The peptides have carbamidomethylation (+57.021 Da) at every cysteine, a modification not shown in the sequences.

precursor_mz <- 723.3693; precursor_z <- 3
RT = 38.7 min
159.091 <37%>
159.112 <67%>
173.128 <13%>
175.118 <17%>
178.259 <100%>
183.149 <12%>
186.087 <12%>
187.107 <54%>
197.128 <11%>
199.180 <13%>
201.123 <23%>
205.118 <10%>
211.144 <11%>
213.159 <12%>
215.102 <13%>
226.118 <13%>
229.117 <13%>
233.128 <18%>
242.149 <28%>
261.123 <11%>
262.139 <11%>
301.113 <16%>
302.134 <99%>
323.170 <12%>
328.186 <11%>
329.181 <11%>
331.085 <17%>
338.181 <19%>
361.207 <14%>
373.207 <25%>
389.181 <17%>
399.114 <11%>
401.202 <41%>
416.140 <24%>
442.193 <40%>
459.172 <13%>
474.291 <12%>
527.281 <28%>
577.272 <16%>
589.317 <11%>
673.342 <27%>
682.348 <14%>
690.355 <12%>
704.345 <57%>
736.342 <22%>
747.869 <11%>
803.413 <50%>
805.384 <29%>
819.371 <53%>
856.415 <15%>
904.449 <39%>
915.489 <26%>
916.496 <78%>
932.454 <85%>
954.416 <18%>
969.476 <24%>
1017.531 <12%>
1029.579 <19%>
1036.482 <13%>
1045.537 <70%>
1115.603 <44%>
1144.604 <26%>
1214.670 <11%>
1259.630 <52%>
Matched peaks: y7 = 915.489; y9 = 1115.603; y10 = 1214.670; b6 = 736.342; b7(2+) = 442.193; b8 = 954.416
Possible identities:
  KAM(ox)FQNM(ox)AVSLFEHELIK (prob. 0.90)
Mods: oxidation on M3 and oxidation on M7 | Chemical formula: C97H154N24O28S2 | Calculated mass: 2167.0806 Da | Precursor mass error: +2.5 ppm | Share of listed intensity explained: 9% | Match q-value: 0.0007 | Measured neutral mass: 2167.086 Da | Order not shown by the fragments: K1-N6, S10-L11, F12-K18

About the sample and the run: Digest: trypsin. Instrument: Orbitrap Fusion Lumos; fragmentation: HCD.